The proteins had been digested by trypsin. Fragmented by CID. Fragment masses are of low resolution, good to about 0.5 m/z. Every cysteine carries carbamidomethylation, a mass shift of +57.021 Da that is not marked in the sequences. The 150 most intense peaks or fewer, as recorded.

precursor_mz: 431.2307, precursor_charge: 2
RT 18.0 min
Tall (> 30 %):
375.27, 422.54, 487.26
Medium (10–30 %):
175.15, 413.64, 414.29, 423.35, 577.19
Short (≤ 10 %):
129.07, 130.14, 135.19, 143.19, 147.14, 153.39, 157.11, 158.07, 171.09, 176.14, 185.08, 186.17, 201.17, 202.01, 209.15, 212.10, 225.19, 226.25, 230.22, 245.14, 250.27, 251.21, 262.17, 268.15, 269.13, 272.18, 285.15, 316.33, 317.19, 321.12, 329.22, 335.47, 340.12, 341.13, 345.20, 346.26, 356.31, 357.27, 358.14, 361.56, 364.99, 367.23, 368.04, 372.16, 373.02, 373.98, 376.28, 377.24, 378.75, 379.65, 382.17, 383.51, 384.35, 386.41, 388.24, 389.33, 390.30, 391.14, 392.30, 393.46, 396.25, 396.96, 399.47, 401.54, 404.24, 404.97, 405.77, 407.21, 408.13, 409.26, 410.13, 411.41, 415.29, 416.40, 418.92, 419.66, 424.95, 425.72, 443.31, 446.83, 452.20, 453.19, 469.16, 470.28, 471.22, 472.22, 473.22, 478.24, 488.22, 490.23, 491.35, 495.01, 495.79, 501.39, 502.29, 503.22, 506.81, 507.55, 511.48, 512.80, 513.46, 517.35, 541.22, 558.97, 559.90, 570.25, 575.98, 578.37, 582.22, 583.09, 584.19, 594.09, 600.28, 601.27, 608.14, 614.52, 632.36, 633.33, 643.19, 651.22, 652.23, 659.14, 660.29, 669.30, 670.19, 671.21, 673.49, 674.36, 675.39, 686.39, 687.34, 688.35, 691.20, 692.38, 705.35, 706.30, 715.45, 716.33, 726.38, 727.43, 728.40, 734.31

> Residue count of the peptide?
Peptide length = 7 residues.

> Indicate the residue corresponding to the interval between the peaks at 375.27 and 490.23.
A gap of 114.96 fits aspartate (D), residue mass 115.03.

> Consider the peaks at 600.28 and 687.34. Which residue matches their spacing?
The spacing of 87.06 matches serine (S), whose residue mass is 87.03.

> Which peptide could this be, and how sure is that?
* QRSDLSR (prob. 0.99)

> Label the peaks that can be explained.
158.07 = y1-NH3 | 175.15 = y1 | 245.14 = y2-NH3 | 262.17 = y2 | 268.15 = b2-NH3 | 285.15 = b2 | 357.27 = y3-H2O | 372.16 = b3 | 375.27 = y3 | 376.28 = y3+i | 422.54 = parent-H2O(2+) | 469.16 = b4-H2O | 487.26 = b4 | 488.22 = b4+i | 490.23 = y4 | 491.35 = y4+i | 577.19 = y5 | 578.37 = y5+i | 600.28 = b5 | 601.27 = b5+i | 669.30 = b6-H2O | 687.34 = b6 | 688.35 = b6+i

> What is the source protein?
Myosin-2 (Myh2, G3UW82), residues 1142 to 1148 (other genes whose proteins hold it: 3).

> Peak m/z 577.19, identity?
m/z 577.19 = y5; the last 5 residues (SDLSR), charge 1+.